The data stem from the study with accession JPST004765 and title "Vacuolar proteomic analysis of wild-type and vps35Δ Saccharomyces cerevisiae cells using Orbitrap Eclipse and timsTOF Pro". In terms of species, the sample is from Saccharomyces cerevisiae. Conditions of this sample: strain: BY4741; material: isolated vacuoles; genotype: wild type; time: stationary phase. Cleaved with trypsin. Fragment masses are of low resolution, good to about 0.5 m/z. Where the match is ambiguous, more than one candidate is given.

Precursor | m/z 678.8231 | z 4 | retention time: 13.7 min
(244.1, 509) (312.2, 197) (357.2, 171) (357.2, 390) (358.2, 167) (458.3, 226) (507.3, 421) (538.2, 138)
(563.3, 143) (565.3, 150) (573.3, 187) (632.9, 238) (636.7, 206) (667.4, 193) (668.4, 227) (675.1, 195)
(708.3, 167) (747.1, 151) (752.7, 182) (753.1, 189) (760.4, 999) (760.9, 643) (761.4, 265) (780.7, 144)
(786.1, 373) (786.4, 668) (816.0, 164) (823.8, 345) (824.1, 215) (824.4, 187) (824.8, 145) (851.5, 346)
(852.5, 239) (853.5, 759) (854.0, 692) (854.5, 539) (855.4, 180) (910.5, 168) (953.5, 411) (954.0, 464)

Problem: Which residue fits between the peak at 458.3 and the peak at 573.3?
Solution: Delta = 115.0; match: aspartate (D) (residue mass 115.0).

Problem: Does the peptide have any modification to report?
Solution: Yes; oxidation on M7.

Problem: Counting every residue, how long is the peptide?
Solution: 24 residues long.

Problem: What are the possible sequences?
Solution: NEITDSM[+15.9949]SLGEPSAHYLPSHQLNR
Posterior probability: 0.99
Other contenders: none close

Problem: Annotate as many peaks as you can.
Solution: b2 244.1, b3 357.2, b4 458.3, y13³⁺ 507.3, b5 573.3, y10²⁺ 632.9, y5 667.4, y11²⁺ 668.4, y20³⁺ 752.7, y13²⁺ 760.4, y21³⁺ 786.4, y14-H2O²⁺ 816.0, y22³⁺ 823.8, y7 851.5, y7 13C 852.5, y15²⁺ 853.5, y17²⁺ 953.5